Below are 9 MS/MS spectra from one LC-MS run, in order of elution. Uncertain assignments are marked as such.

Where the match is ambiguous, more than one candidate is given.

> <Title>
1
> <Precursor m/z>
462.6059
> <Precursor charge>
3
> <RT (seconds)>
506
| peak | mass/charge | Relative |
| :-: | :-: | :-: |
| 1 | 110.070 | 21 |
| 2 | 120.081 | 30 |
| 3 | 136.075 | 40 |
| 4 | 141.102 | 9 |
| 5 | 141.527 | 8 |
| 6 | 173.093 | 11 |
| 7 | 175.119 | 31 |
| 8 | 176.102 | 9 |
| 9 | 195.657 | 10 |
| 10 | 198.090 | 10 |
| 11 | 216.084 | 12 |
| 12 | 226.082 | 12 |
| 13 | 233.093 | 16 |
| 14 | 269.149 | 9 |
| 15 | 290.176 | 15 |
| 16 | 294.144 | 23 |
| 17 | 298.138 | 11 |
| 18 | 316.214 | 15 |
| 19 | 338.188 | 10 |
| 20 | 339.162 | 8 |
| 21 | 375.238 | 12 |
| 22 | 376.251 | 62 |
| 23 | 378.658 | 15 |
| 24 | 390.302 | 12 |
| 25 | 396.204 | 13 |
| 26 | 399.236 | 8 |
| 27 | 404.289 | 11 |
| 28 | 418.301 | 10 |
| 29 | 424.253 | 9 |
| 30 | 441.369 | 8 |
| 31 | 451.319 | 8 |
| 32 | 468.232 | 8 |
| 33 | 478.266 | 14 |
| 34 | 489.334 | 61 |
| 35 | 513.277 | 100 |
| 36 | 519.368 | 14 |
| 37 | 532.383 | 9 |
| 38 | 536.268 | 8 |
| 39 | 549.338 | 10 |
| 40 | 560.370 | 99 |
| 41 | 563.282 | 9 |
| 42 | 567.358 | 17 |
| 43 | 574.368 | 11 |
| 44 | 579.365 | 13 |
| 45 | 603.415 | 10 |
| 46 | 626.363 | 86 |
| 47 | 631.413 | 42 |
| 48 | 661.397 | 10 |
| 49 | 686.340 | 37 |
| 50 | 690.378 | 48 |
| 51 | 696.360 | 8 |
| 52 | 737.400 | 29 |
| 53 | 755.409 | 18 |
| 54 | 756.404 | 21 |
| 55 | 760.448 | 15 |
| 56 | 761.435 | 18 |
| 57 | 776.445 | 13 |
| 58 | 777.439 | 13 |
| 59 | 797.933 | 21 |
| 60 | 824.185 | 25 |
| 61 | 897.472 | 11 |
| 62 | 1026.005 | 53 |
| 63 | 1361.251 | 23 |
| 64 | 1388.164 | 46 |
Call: (+304.21)-ALAAELN(-17.03)QLR
How sure: about even, 50%
Next best: (+304.21)-ALAAELNQ(-17.03)LR (less likely, 20%)
Too few site-determining ions to place the modification firmly.
Peak labels, assuming the first: 175.119: y1, 226.082: internal-N(-17.03)Q, 376.251: b1, 399.236: y3-NH3, 489.334: b2, 513.277: y4, 532.383: a3, 560.370: b3, 603.415: a4, 626.363: y5, 631.413: b4, 737.400: y6-H2O, 755.409: y6, 760.448: b5, 897.472: y8

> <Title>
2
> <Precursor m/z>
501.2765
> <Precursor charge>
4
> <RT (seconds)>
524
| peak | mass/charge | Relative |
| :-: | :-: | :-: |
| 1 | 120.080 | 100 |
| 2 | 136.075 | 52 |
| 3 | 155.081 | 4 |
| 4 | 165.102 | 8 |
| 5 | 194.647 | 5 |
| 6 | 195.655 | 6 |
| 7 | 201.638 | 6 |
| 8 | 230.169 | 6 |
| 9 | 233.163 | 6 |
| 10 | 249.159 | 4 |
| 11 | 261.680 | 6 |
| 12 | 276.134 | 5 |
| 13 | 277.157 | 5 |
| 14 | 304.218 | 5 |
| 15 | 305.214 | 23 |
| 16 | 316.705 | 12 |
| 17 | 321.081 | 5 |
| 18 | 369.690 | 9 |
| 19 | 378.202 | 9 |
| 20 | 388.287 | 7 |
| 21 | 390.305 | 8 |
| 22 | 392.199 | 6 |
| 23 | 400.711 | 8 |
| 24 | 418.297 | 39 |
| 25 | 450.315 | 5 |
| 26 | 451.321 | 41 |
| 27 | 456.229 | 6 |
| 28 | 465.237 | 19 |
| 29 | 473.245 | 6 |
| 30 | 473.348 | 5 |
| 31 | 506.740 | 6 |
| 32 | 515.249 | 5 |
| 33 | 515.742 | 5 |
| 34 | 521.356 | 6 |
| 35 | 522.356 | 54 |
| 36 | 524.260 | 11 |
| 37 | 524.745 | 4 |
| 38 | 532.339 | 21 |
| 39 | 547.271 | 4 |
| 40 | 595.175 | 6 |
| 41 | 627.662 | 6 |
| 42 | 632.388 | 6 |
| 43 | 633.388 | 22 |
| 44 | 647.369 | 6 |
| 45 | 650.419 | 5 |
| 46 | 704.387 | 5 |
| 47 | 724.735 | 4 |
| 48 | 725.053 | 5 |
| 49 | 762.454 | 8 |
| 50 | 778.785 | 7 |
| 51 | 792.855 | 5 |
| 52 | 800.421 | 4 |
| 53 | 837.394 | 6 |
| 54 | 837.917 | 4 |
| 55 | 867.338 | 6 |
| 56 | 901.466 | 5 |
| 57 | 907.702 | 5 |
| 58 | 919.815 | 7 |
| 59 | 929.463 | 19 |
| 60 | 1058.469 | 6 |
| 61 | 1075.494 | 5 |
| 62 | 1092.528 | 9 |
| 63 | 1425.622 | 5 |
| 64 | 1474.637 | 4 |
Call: no confident match

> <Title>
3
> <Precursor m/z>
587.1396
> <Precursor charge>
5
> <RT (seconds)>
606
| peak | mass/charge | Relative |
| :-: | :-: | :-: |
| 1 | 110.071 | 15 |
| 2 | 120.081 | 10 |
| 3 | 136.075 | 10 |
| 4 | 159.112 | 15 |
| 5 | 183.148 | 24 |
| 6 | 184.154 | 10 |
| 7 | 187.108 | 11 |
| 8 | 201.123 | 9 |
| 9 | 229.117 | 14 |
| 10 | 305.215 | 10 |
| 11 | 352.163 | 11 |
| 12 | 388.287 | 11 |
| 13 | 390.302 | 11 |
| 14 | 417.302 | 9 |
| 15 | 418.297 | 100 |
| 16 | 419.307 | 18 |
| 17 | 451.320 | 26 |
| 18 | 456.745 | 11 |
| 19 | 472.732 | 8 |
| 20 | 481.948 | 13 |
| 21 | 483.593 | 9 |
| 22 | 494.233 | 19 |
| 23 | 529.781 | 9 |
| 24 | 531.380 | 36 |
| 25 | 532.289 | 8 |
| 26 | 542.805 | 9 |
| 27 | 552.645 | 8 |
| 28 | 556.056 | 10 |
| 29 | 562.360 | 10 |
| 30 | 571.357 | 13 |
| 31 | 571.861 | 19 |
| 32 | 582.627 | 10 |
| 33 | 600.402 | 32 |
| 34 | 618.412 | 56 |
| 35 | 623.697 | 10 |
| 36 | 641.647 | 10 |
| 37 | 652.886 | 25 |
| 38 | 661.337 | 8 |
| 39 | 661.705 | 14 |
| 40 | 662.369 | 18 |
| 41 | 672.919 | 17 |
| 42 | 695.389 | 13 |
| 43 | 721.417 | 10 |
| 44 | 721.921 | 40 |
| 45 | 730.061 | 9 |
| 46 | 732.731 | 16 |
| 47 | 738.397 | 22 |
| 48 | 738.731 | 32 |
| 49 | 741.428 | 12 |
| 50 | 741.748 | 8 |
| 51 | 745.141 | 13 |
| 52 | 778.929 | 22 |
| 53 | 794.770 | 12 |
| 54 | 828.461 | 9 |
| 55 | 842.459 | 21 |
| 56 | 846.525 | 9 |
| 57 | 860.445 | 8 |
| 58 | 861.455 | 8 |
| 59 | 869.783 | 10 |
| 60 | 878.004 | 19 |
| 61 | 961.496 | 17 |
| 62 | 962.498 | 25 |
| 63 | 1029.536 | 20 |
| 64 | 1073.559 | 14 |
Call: (+304.21)-LISVETDIVVDHYK(+304.21)EEK(+304.21) isolated at M+2
How sure: almost certain, 99%
Modified residues: a TMTpro tag on the N-terminus, a TMTpro tag on K14 and a TMTpro tag on K17
Peak labels: 110.071: imm H, 136.075: imm Y, 159.112: internal-SV-CO, 187.108: internal-SV, 201.123: internal-IS, 229.117: internal-VE, 305.215: intact tag, 352.163: internal-VDH, 390.302: a1, 418.297: b1, 451.320: y1, 531.380: b2, 552.645: y8^3+, 571.357: y4^2+, 571.861: y4^2+ iso1, 600.402: b3-H2O, 618.412: b3, 652.886: y5^2+, 661.705: y11^3+, 695.389: y12^3+, 721.417: y6^2+, 721.921: y6^2+ iso1, 738.397: y13^3+, 738.731: y13^3+ iso1, 778.929: y7^2+, 828.461: y8^2+, 846.525: b5, 878.004: y9^2+

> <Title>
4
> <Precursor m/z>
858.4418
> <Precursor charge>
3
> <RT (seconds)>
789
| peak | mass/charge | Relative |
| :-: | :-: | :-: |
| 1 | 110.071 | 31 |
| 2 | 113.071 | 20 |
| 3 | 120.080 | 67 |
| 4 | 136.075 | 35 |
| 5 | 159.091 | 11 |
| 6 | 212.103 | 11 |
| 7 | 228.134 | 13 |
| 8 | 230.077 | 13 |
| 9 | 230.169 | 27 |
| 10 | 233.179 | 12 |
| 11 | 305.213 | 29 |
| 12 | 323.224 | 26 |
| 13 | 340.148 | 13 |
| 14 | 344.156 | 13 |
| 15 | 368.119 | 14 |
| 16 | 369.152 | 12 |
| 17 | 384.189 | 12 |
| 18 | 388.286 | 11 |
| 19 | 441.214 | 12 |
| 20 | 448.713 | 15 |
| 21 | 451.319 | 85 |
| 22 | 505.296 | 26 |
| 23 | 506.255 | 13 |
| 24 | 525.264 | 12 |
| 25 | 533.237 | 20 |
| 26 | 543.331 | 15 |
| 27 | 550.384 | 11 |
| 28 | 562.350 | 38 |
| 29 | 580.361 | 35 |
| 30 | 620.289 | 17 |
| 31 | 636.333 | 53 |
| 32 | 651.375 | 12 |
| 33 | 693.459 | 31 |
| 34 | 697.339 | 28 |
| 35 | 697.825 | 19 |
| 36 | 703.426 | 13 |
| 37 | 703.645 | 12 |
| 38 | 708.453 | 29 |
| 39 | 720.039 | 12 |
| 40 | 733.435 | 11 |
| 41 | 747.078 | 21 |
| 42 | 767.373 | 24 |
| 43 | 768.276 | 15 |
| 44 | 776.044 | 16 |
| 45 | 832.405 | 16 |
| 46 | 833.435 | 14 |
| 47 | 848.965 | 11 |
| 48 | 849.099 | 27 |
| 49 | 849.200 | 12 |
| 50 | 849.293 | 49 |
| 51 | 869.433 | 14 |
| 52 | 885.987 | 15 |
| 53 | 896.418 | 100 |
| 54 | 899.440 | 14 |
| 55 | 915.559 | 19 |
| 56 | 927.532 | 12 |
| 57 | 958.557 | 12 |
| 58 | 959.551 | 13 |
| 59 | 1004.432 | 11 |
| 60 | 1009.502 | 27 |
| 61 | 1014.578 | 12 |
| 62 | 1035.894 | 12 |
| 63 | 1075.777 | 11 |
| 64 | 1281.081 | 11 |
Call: (+304.21)-AEMM(+15.99)ELNDRFASYIEK(+304.21) isolated at M+2
How sure: more likely than not, 70%
Peak labels: 120.080: imm F, 136.075: imm Y, 305.213: intact tag, 451.319: y1, 505.296: b2, 562.350: y2-H2O, 580.361: y2, 636.333: b3, 1014.578: y6

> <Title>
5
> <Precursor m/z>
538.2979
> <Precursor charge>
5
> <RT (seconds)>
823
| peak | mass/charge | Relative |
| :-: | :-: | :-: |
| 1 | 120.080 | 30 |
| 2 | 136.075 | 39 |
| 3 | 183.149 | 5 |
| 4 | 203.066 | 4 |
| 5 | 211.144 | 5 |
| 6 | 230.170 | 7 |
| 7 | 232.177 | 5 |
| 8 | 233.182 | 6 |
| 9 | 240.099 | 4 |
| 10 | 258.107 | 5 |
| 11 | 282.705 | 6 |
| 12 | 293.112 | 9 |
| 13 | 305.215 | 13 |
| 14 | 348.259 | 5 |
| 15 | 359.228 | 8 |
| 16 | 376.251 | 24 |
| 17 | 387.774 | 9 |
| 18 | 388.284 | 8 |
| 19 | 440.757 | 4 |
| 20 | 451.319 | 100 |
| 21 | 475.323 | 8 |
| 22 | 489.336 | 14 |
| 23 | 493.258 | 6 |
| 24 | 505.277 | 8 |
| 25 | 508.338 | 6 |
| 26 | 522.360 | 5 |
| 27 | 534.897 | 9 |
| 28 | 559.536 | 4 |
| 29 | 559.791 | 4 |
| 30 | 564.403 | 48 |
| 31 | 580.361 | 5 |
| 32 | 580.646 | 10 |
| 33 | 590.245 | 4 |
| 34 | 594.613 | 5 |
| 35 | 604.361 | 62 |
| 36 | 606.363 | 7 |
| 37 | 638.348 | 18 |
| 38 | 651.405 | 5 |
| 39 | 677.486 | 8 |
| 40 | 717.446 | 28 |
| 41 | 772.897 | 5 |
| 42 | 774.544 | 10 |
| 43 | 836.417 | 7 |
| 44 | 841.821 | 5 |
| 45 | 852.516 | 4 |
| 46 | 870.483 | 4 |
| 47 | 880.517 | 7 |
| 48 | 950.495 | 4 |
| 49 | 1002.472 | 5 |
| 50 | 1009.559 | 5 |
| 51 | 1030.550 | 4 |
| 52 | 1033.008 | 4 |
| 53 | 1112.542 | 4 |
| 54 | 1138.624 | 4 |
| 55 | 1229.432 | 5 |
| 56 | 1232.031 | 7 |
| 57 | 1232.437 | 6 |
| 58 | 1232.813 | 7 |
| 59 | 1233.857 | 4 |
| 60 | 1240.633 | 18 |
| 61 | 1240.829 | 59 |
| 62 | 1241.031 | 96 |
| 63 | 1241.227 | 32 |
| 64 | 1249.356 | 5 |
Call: (+304.21)-AIDIYEQVGTNAMDSPLLK(+304.21) isolated at M+1
How sure: almost certain, 99%
Modified residues: a TMTpro tag on the N-terminus and a TMTpro tag on K19
Peak labels: 136.075: imm Y, 183.149: internal-PL-CO, 203.066: internal-DS, 211.144: internal-PL, 240.099: internal-EQ-H2O, 258.107: internal-EQ, 282.705: y2^2+, 293.112: internal-YE, 305.215: intact tag, 348.259: a1, 376.251: b1, 387.774: y4^2+, 451.319: y1, 489.336: b2, 564.403: y2, 604.361: b3, 638.348: y9-NH3^2+, 677.486: y3, 717.446: b4, 774.544: y4, 852.516: a5, 880.517: b5, 1009.559: b6

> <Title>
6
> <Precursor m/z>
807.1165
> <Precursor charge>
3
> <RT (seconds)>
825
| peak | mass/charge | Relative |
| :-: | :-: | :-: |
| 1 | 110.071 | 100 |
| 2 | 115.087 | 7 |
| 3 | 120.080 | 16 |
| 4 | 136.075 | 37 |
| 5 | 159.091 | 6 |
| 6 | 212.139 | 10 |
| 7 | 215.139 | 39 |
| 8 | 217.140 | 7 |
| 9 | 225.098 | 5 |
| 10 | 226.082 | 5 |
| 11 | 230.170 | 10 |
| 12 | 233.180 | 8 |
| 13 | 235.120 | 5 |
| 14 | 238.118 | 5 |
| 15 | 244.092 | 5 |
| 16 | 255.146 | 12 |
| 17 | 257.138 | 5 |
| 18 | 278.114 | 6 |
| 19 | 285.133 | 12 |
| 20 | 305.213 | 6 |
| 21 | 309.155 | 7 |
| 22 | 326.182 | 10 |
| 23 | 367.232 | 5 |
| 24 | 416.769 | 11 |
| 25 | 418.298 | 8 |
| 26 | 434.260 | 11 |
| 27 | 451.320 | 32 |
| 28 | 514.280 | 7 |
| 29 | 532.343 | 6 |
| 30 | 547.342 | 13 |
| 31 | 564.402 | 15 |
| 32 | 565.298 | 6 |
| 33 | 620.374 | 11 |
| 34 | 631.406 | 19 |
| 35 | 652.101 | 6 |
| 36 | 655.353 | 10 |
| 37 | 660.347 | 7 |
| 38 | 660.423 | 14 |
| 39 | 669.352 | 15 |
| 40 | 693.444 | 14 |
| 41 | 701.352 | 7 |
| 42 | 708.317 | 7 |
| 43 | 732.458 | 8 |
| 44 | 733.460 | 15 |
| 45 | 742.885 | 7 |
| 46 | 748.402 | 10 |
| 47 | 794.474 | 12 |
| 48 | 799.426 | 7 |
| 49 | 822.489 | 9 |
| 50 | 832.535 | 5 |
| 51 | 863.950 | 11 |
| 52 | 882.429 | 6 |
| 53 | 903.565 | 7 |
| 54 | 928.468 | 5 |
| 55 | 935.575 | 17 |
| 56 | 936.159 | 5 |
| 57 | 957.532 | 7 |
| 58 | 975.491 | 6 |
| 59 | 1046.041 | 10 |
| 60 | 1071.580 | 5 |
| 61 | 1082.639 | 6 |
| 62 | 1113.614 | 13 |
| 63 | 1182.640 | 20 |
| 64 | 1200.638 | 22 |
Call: (+304.21)-ELIN(-17.03)NELSHFLEEIK(+304.21)
How sure: less likely, 35%
Next best: (+304.21)-ELINN(-17.03)ELSHFLEEIK(+304.21) (less likely, 35%)
Too few site-determining ions to place the modification firmly.
Peak labels, assuming the first: 110.071: imm H, 120.080: imm F, 225.098: internal-SH, 226.082: internal-NE-H2O, 244.092: internal-NE, 257.138: internal-HF-CO, 285.133: internal-HF, 305.213: intact tag, 434.260: b1, 451.320: y1, 547.342: b2, 564.402: y2, 660.347: b9-H2O^2+, 660.423: b3, 669.352: b9^2+, 693.444: y3, 742.885: b10^2+, 799.426: b11^2+, 822.489: y4, 863.950: b12^2+, 928.468: b13^2+, 935.575: y5, 1082.639: y6, 1113.614: b7, 1182.640: b8-H2O, 1200.638: b8

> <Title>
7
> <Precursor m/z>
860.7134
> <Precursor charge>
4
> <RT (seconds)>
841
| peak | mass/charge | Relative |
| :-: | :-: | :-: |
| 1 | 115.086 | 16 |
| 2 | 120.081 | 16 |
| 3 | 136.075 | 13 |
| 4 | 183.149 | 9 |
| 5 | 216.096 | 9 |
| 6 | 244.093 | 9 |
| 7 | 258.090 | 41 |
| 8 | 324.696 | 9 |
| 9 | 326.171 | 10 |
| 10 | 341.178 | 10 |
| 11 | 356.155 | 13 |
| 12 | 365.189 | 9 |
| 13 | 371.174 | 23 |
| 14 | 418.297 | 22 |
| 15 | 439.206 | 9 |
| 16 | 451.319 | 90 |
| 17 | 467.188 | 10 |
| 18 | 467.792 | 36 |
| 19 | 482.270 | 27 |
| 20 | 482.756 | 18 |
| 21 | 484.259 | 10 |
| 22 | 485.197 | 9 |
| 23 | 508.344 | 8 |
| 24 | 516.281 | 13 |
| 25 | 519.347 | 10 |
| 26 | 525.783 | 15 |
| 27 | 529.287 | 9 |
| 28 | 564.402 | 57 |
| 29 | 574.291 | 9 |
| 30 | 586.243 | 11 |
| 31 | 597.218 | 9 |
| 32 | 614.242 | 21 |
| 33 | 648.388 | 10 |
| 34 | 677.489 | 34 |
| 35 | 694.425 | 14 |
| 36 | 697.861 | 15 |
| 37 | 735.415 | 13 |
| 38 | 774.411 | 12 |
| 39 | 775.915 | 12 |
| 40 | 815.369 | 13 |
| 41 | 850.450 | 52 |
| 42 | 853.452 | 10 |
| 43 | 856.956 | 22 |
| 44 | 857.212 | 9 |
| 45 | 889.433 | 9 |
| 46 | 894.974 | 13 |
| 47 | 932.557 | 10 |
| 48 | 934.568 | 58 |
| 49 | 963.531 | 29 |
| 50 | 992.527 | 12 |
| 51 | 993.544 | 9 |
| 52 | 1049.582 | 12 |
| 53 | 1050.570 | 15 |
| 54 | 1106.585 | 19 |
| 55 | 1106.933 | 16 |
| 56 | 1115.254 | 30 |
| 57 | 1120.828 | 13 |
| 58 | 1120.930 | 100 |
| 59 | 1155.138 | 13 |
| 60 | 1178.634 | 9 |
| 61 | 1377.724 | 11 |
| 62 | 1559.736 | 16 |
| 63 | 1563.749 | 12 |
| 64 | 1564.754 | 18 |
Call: (+304.21)-ITESDLSQLTASIRAPSGN(+0.98)EEPC(+57.02)LLK(+304.21) isolated at M+1
How sure: about even, 50%
Next best: (+304.21)-ITESDLSQLTASIRAPSGNEEPC(+57.02)LLK(+304.21) isolated at M+2 (about even, 40%)
Deamidation and a 13C precursor both add about 1 Da.
Peak labels, assuming the first: 371.174: internal-PC(+57.02)L, 418.297: b1, 451.319: y1, 467.792: y5^2+, 484.259: internal-PC(+57.02)LL, 519.347: b2, 564.402: y2, 648.388: b3, 677.489: y3, 735.415: b4, 850.450: b5, 934.568: y5, 963.531: b6, 1050.570: b7, 1178.634: b8

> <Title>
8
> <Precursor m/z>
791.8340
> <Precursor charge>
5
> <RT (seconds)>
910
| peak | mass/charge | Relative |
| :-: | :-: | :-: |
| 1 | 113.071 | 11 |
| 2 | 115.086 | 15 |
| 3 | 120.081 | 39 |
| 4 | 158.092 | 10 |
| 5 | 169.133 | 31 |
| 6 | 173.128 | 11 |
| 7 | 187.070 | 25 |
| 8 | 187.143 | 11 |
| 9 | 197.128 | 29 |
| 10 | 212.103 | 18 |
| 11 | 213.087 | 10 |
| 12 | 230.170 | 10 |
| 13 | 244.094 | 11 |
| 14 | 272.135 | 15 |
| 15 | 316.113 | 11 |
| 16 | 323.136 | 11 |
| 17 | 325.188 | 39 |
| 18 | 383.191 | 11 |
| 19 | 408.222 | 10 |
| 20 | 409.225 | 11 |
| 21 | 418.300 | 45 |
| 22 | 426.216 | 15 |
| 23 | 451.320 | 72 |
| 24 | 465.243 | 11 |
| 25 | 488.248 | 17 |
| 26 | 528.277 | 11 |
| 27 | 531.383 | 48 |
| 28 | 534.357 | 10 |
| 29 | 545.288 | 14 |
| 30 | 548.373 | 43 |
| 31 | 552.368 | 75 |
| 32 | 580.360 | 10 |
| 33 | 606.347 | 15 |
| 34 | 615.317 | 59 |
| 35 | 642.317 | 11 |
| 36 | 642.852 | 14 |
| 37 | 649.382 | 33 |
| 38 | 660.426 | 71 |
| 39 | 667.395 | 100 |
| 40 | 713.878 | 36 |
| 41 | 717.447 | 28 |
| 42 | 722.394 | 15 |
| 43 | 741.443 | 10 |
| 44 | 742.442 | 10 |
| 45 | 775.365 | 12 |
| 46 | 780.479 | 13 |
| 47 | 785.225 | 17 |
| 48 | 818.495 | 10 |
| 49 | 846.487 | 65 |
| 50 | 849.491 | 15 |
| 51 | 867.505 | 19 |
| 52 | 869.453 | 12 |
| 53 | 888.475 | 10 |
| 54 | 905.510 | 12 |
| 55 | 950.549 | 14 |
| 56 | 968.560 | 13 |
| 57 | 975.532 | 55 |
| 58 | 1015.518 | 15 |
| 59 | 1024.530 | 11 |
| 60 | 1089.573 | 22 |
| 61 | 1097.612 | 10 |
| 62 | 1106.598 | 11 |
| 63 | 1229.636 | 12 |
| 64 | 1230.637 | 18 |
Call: (+304.21)-LLEGEENRITIPVQTFSN(+0.98)LQIRETSLDTK(+304.21) isolated at M+1
How sure: about even, 50%
Next best: (+304.21)-LLEGEENRITIPVQTFSNLQ(+0.98)IRETSLDTK(+304.21) isolated at M+1 (less likely, 15%); (+304.21)-LLEGEENRITIPVQ(+0.98)TFSNLQIRETSLDTK(+304.21) isolated at M+1 (less likely, 10%); (+304.21)-LLEGEENRITIPVQTFSNLQIRETSLDTK(+304.21) isolated at M+2 (less likely, 10%)
Deamidation and a 13C precursor both add about 1 Da.
Peak labels, assuming the first: 120.081: imm F, 169.133: internal-PV-CO, 187.070: internal-EG, 197.128: internal-PV, 244.094: internal-EN, 316.113: internal-EGE, 325.188: internal-PVQ, 418.300: b1, 451.320: y1, 531.383: b2, 534.357: y2-H2O, 552.368: y2, 649.382: y3-H2O, 660.426: b3, 667.395: y3, 717.447: b4, 780.479: y4, 818.495: a5, 846.487: b5, 867.505: y5, 950.549: y6-H2O, 968.560: y6, 975.532: b6, 1089.573: b7, 1097.612: y7

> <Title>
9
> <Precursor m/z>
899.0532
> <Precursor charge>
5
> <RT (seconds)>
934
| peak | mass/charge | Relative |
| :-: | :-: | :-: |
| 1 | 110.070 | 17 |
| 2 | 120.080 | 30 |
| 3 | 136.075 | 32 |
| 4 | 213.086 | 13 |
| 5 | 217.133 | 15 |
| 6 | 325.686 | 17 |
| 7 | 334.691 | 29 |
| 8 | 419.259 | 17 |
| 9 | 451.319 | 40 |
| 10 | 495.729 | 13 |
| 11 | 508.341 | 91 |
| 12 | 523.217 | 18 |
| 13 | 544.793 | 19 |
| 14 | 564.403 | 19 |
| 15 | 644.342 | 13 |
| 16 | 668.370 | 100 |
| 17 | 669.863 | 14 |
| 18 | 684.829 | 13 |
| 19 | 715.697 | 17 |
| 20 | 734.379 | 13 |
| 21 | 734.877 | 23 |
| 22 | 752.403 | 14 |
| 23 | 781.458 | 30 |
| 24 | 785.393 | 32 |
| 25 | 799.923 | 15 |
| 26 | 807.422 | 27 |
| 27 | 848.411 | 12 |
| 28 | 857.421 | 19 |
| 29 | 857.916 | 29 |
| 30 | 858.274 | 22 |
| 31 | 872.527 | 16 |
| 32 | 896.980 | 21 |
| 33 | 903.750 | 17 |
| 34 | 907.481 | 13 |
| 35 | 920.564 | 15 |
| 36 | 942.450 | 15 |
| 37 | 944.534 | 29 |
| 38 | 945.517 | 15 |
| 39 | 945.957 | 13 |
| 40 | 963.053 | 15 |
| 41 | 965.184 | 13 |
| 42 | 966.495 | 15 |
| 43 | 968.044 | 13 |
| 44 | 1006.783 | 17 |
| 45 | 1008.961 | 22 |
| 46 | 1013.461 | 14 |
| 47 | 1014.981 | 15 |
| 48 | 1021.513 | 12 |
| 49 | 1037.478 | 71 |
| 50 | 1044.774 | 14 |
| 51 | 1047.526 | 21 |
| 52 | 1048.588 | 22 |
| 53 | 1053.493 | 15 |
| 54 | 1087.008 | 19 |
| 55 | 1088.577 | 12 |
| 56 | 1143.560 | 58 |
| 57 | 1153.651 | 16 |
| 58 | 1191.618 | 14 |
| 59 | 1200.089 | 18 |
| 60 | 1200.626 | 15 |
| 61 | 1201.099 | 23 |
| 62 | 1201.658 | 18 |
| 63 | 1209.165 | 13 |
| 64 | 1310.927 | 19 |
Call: (+304.21)-NMQEPIALHEMDTSN(+0.98)GVLLPFYDPDTSIIYLC(+57.02)GK(+304.21)
How sure: more likely than not, 80%
Peak labels: 110.070: imm H, 120.080: imm F, 136.075: imm Y, 213.086: internal-DP, 334.691: y3^2+, 419.259: b1, 451.319: y1, 508.341: y2, 523.217: internal-PFYD, 668.370: y3, 669.863: b9^2+, 734.379: b10^2+, 781.458: y4, 848.411: b12-H2O^2+, 857.421: b12^2+, 857.916: b12^2+ iso1, 942.450: b14-H2O^2+, 944.534: y5, 1008.961: b15^2+, 1037.478: b16^2+, 1087.008: b17^2+, 1088.577: b7, 1143.560: b18^2+, 1153.651: y7-NH3, 1200.089: b19^2+, 1200.626: y18-H2O^2+, 1201.658: b8

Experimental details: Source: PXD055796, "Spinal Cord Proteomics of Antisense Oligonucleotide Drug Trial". The material is from Homo sapiens. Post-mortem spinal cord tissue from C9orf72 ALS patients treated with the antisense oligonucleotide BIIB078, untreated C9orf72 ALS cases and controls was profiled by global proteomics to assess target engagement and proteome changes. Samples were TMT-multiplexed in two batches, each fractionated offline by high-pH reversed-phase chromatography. Recorded for this sample: run type: fraction series; material: spinal cord tissue; extract: high-pH reversed-phase peptide fraction; fraction: 87. Digestion of the proteins employed trypsin. MS instrument: Orbitrap Astral | fragmentation: HCD.